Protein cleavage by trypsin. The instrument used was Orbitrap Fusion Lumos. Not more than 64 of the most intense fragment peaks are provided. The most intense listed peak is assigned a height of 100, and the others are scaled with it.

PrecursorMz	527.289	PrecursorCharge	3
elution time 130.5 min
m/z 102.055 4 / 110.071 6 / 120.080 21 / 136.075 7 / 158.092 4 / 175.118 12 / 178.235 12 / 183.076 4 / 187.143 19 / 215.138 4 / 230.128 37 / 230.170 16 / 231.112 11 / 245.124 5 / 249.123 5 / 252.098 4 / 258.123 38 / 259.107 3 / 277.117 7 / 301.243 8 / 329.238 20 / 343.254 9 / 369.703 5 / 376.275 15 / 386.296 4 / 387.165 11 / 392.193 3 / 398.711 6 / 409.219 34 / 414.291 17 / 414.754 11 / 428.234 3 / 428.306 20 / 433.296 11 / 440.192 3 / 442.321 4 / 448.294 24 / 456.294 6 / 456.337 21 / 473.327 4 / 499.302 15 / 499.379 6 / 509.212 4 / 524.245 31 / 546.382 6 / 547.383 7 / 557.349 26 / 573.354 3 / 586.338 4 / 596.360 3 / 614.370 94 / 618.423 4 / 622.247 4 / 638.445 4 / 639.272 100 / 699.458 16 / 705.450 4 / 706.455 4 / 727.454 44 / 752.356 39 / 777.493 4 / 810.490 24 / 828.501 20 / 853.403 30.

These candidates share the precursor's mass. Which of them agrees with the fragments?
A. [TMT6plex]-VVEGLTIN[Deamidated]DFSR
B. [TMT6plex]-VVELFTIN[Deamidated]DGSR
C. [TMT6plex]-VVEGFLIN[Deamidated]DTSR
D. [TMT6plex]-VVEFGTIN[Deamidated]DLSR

Option A: [TMT6plex]-VVEGLTIN[Deamidated]DFSR. Number of matched b and y ions: 12 for A, 4 for B, 5 for C and 4 for D.

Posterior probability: 0.99
Annotation: 175.118 = y1; 409.219 = y3; 524.245 = y4; 639.272 = y5; 752.356 = y6; 853.403 = y7; 329.238 = b1; 428.306 = b2; 557.349 = b3; 614.370 = b4; 727.454 = b5; 828.501 = b6; 158.092 = y1-NH3; 245.124 = y2-NH3; 392.193 = y3-NH3; 622.247 = y5-NH3; 596.360 = b4-H2O; 810.490 = b6-H2O; 301.243 = a1; 699.458 = a5; 187.143 = int LT-CO; 215.138 = int LT; 102.055 = immonium E; 120.080 = immonium F; 230.170 = tag ion